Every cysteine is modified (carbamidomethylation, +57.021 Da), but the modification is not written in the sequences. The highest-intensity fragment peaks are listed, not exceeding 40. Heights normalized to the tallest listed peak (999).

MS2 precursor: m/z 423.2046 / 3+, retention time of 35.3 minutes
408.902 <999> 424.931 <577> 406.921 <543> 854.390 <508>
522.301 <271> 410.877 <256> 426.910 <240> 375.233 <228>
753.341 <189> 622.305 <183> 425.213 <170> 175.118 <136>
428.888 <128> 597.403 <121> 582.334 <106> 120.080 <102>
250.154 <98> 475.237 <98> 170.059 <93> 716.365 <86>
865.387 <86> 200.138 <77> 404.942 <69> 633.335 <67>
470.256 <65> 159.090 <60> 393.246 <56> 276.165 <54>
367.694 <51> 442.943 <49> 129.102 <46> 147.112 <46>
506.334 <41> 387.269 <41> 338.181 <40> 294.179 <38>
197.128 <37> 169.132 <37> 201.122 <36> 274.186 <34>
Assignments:
120.080: imm(F)
159.090: imm(W)
175.118: y1
338.181: y2
475.237: y3
622.305: y4
753.341: y5
854.390: y6
Best match: WNITMFHYR, very high, 99%
Theoretical neutral mass: 1266.5968 Da | Share of listed intensity explained: 21% | Protein: Threonine dehydratase (PPAR00522_LOCUS15171, A0A7S0YKJ5) | Position in protein: 563-571 | Residues whose order the peaks leave open: W1-I3

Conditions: Origin (species): Polytomella sp. SAG 198.80. Recorded for this sample: strain: SAG 198.80; material: cells; medium: HAP medium with acetate (1 gC/L); time: exponential growth phase. The digest was prepared with trypsin. The mass spectrometer was Q Exactive HF.